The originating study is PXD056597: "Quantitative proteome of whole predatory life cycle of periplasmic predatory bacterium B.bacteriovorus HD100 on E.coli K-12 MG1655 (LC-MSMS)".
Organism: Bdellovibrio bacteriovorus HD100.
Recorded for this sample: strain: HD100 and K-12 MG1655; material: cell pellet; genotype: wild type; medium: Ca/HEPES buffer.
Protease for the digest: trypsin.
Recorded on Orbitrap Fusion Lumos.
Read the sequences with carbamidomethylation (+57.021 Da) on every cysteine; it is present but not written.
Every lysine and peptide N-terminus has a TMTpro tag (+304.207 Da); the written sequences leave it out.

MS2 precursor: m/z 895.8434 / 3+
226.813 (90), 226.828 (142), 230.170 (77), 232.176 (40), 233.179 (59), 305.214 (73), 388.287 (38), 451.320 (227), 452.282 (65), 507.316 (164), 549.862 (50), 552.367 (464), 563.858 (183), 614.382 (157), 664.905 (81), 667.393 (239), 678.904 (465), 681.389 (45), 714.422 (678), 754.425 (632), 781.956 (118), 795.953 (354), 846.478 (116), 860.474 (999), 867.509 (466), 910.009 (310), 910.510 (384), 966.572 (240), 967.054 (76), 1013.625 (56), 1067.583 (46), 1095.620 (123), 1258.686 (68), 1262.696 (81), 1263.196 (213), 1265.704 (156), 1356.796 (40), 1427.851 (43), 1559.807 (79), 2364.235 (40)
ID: FKEITEAYEVLSDTK
Estimated confidence: 99%
Elemental formula: C104[13C]21H200N20[15N]6O37
Theoretical neutral mass: 2684.5094 Da
Bond coverage: 13 of 14
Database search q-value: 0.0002
Protein match: Chaperone protein DnaJ (dnaJ, Q6MGQ2)
Fragment matches:
305.214	tag ion
451.320	y1
452.282	b1
507.316	b3(2+)
552.367	y2
563.858	b4(2+)
614.382	b5(2+)
667.393	y3
678.904	b6(2+)
714.422	b7(2+)
754.425	y4
795.953	b8(2+)
860.474	b9(2+)
867.509	y5
910.009	b10(2+)
910.510	b10(2+) iso1
966.572	y6
1013.625	b3
1067.583	b13(2+)
1095.620	y7
1258.686	y8
1356.796	b6
1559.807	y11